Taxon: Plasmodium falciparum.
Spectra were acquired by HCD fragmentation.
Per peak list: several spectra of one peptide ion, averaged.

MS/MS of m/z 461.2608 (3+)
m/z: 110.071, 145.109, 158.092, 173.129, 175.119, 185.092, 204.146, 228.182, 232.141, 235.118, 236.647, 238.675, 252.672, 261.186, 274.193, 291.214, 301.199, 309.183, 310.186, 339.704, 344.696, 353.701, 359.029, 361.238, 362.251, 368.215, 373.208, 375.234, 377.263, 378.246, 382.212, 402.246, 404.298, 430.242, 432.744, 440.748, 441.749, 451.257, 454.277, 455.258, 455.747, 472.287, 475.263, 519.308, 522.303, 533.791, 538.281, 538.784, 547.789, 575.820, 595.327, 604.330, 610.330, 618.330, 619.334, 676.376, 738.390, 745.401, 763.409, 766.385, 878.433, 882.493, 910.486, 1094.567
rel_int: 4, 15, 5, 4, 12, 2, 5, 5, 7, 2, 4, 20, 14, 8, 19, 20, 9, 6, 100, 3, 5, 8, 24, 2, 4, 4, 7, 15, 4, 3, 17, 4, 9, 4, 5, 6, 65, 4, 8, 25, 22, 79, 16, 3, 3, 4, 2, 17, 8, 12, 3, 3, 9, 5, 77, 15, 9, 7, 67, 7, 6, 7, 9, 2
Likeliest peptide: [iTRAQ4plex]-SK[iTRAQ4plex]DSGFPSIR
Est. probability: 99%
Modified residues: an iTRAQ 4-plex tag on the N-terminus and an iTRAQ 4-plex tag on K2; Elemental formula: C55[13C]6H100N16[15N]2O18; Theoretical neutral mass: 1380.7605 Da; Residues whose order the peaks leave open: none
Explained peaks: 175.119 (y1) | 375.234 (y3) | 472.287 (y4) | 236.647 (y4^2+) | 676.376 (y6) | 878.433 (y8) | 575.820 (y9^2+) | 232.141 (b1) | 252.672 (b2^2+) | 310.186 (b3^2+) | 353.701 (b4^2+) | 382.212 (b5^2+) | 910.486 (b6) | 455.747 (b6^2+) | 1094.567 (b8) | 547.789 (b8^2+) | 604.330 (b9^2+) | 158.092 (y1-NH3) | 454.277 (y4-H2O) | 344.696 (b4-H2O^2+) | 745.401 (b5-H2O) | 373.208 (b5-H2O^2+) | 538.784 (b8-H2O^2+) | 595.327 (b9-H2O^2+) | 204.146 (a1) | 882.493 (a6) | 455.258 (parent-H2O^3+) | 185.092 (internal-PS) | 475.263 (internal-K[iTRAQ4plex]DS) | 145.109 (tag ion)